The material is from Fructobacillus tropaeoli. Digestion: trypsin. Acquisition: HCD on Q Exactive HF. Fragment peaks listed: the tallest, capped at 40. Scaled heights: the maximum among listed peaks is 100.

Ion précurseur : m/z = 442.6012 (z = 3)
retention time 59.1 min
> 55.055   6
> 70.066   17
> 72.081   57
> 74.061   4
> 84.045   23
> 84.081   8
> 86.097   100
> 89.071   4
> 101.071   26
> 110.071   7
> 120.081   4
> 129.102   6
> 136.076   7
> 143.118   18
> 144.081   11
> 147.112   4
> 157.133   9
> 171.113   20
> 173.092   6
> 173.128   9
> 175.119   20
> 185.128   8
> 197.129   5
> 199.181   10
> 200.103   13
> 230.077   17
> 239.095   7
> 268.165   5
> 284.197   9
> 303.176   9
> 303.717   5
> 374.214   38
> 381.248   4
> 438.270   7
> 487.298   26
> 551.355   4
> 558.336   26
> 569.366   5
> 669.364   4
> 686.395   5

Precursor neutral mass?
1324.782 Da, which is the difference m/z − 1.00728 multiplied by 3.

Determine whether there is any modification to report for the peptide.
None.

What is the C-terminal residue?
Arginine, R.

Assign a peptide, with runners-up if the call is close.
VAIITAAQALAQR (confidence 99%)

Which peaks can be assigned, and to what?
[(175.12, "y1"), (303.18, "y2"), (374.21, "y3"), (487.30, "y4"), (558.34, "y5"), (686.40, "y6"), (171.11, "b2"), (284.20, "b3"), (569.37, "b6"), (669.36, "y6-NH3"), (551.36, "b6-H2O"), (143.12, "a2"), (157.13, "int(AI-CO)"), (173.09, "int(TA)"), (185.13, "int(AI)"), (200.10, "int(AQ)"), (72.08, "immonium V"), (74.06, "immonium T"), (84.05, "immonium Q-NH3"), (86.10, "immonium L/I"), (101.07, "immonium Q")]

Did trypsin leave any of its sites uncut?
No, none.